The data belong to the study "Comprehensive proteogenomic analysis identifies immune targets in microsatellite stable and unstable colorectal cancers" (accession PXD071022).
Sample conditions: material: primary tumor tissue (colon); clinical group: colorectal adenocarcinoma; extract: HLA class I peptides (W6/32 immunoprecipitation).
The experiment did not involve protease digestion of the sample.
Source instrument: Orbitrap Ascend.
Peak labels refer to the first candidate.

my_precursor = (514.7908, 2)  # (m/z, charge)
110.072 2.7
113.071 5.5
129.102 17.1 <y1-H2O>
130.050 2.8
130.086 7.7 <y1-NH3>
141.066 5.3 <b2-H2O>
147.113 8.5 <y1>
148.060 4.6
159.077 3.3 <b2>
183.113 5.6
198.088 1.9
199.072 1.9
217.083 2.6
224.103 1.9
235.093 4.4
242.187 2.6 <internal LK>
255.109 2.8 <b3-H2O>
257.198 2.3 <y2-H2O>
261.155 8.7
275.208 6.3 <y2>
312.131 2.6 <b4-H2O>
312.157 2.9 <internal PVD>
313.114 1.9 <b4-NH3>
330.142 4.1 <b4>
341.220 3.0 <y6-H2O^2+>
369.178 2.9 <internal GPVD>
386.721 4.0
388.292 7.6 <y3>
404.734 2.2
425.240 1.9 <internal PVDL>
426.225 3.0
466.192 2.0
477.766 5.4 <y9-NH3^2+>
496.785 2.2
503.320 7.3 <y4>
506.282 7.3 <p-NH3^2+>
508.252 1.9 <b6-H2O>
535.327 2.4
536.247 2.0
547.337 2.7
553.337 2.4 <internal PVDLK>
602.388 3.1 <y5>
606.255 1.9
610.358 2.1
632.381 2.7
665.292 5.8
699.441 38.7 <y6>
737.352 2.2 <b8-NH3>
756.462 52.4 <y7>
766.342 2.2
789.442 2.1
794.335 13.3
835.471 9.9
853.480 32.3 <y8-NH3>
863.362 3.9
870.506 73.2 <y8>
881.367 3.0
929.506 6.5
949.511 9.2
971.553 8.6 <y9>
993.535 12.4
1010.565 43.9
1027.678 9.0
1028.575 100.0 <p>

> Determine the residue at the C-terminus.
Lysine, written K.

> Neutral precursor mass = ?
By the relation M = (m/z − 1.00728) × 2, M is 1027.567 Da.

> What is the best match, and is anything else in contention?
GTNGPVDLKK
Confidence: near certain
Next best: none in contention